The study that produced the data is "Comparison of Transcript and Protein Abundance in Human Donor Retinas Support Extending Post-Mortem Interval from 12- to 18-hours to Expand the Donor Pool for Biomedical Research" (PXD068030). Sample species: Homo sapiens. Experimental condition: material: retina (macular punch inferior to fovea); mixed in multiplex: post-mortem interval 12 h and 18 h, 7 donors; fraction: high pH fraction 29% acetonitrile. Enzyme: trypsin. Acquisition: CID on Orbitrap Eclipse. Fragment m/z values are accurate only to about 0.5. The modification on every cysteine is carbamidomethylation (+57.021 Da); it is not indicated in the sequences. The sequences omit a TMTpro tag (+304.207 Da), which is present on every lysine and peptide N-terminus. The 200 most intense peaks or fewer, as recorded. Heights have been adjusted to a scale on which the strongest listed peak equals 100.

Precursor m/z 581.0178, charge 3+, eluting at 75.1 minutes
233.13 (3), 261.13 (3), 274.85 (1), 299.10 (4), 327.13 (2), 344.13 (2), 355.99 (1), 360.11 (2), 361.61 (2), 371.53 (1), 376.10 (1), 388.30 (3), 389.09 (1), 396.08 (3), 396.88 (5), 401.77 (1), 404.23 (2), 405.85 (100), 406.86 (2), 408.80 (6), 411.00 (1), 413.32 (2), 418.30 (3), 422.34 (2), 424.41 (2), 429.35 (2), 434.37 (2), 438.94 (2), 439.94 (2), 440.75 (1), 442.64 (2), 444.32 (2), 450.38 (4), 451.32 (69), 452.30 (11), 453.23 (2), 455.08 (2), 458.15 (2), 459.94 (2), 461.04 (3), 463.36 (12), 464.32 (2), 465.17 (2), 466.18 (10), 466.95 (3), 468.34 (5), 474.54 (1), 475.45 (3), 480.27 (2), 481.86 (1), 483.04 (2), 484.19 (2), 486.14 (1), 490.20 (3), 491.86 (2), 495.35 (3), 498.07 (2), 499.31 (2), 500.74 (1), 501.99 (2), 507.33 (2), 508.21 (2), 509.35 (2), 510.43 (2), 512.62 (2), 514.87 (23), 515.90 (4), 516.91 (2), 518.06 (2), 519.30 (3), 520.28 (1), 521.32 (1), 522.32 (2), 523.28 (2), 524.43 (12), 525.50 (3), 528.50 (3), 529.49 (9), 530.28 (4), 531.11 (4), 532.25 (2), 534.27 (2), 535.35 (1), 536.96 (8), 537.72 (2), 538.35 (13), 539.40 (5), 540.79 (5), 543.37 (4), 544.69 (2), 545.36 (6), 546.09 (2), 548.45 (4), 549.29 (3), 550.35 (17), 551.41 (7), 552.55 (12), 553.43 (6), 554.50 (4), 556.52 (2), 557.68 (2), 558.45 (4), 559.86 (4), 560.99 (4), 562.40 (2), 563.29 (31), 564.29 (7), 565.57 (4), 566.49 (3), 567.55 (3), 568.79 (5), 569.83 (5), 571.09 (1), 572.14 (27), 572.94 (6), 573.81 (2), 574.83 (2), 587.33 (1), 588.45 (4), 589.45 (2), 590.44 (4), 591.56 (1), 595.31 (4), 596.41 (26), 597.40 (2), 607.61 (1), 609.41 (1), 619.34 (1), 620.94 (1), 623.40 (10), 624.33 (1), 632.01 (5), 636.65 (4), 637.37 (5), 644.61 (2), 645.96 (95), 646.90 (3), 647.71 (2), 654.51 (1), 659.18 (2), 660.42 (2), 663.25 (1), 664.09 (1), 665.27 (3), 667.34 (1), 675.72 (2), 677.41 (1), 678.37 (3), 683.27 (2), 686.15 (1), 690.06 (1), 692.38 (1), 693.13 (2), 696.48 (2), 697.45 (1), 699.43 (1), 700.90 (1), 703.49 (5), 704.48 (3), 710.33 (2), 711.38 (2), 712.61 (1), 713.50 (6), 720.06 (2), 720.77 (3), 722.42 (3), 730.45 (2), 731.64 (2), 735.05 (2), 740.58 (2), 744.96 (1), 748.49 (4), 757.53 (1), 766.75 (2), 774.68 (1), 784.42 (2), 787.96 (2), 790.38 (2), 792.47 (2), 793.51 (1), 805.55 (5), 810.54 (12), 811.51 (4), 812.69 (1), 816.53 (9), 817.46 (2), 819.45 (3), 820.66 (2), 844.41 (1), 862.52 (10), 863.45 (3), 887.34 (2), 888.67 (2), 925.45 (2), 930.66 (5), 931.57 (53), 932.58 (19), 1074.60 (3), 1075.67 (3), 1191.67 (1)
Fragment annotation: 451.32 [y1]; 550.35 [y2]; 713.50 [y3]; 810.54 [y4]; 405.85 [y4++]; 463.36 [y5++]; 588.45 [b3]; 703.49 [b4]; 816.53 [b5]; 931.57 [b6]; 466.18 [b6++]; 514.87 [b7++]; 596.41 [b8++]; 645.96 [b9++]; 452.30 [y1 isotope]; 551.41 [y2 isotope]; 589.45 [b3 isotope]; 811.51 [y4 isotope]; 817.46 [b5 isotope]; 932.58 [b6 isotope]
Peptide call: VALDLDPYVK 99%
Modified residues: only the fixed ones
Theoretical neutral mass: 1740.0319 Da
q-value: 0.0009
From protein: SNARE-associated protein Snapin (SNAPIN, O95295)
Organism: Homo sapiens
Order not fixed by the main ion series: V1-L3